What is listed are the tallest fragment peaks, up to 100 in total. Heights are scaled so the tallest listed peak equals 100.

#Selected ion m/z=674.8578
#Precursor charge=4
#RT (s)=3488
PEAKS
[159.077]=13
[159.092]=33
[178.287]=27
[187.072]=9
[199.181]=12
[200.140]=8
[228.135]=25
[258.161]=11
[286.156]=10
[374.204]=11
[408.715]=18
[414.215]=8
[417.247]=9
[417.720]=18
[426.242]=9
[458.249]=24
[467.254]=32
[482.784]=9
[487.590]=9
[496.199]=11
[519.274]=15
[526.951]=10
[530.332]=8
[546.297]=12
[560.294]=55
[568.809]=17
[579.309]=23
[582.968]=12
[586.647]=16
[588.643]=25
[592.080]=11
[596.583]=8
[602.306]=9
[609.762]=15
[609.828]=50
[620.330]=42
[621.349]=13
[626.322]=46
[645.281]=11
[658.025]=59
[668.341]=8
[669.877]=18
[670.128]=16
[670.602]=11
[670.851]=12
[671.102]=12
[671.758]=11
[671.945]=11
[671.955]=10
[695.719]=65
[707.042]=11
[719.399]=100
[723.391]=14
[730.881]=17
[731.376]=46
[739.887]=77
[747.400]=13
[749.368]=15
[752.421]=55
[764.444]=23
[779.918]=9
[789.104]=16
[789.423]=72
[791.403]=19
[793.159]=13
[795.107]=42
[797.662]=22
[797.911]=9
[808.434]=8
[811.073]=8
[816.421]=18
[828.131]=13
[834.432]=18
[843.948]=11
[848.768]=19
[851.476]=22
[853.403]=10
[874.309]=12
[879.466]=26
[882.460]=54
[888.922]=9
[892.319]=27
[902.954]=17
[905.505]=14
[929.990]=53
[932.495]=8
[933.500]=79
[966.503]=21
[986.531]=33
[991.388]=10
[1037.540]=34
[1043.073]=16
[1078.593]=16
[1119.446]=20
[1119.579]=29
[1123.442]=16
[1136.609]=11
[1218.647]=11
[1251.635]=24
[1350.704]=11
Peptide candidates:
1. PRPPMPASVWVQVDVADSPHLIER (prob. 99%)
Mods: none
Elemental formula: C121H190N34O34S
Theoretical neutral mass: 2695.3904 Da
Mass error: +4.3 ppm
Explained intensity: 51%
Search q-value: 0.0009
Protein: Glycine cleavage system transcriptional repressor (gcvR, P0A9I3)
Residues: 88-111
Observed mass: 2695.402 Da
Residues whose order the peaks leave open: P1-M5, P6-A7, P19-H20, I22-R24
Ions assigned: 417.247 is y3, 530.332 is y4, 764.444 is y6, 851.476 is y7, 426.242 is y7++, 966.503 is y8, 1037.540 is y9, 519.274 is y9++, 1136.609 is y10, 568.809 is y10++, 1251.635 is y11, 626.322 is y11++, 1350.704 is y12, 739.887 is y13++, 789.423 is y14++, 882.460 is y15++, 588.643 is y15+++, 579.309 is b5, 747.400 is b7, 374.204 is b7++, 834.432 is b8, 417.720 is b8++, 933.500 is b9, 467.254 is b9++, 1119.579 is b10, 560.294 is b10++, 1218.647 is b11, 609.828 is b11++, 723.391 is b13++, 730.881 is y13-H2O++, 731.376 is y13-NH3++, 816.421 is b8-H2O, 408.715 is b8-H2O++, 458.249 is b9-H2O++, 905.505 is a9, 670.602 is parent-NH3++++, 159.077 is int AS, 187.072 is int AD, 200.140 is int VQ-CO, 228.135 is int VQ, 258.161 is int VW-CO, 286.156 is int VW, 414.215 is int WVQ, 159.092 is immonium W, 670.851 is parent-NH3++++ isotope, 671.102 is parent-NH3++++ 2nd isotope

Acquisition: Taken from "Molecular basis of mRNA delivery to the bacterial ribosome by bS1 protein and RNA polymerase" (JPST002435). The sample derives from Escherichia coli. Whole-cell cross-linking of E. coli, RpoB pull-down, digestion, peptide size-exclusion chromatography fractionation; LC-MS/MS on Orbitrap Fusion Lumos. Conditions of this sample: fraction: peptide SEC fraction 7. Proteolysis was carried out with trypsin. Instrument = Orbitrap Fusion Lumos; fragmentation = HCD.